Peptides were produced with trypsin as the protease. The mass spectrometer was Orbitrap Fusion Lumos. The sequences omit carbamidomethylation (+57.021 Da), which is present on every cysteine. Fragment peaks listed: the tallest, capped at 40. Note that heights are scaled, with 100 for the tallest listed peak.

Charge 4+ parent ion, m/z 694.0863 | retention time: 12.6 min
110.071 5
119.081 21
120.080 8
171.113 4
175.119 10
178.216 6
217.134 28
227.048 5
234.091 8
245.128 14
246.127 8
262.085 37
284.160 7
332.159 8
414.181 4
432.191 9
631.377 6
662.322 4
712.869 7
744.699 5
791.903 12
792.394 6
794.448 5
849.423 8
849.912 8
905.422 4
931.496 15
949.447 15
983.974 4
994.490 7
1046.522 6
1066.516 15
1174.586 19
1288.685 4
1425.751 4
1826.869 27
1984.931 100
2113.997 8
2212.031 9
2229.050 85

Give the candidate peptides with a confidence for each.
TCIGLPFSAEDSAHIQDHYTLLER (99%)

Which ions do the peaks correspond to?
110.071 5 immonium H
119.081 21 ?
120.080 8 immonium F
171.113 4 int IG
175.119 10 y1
178.216 6 ?
217.134 28 int PF-CO
227.048 5 ?
234.091 8 a2
245.128 14 int PF
246.127 8 ?
262.085 37 b2
284.160 7 ?
332.159 8 int PFS
414.181 4 b4-H2O
432.191 9 b4
631.377 6 y5
662.322 4 y17 3+
712.869 7 y11 2+
744.699 5 ?
791.903 12 y13 2+
792.394 6 ?
794.448 5 y6
849.423 8 y14 2+
849.912 8 ?
905.422 4 y15-NH3 2+
931.496 15 y7
949.447 15 y16 2+
983.974 4 y17-H2O 2+
994.490 7 ?
1046.522 6 y8
1066.516 15 y18 2+
1174.586 19 y9
1288.685 4 ?
1425.751 4 ?
1826.869 27 y15
1984.931 100 y17
2113.997 8 y18-H2O
2212.031 9 y19-NH3
2229.050 85 y19

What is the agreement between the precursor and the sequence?
Computed m/z 694.0867, giving -0.6 ppm error.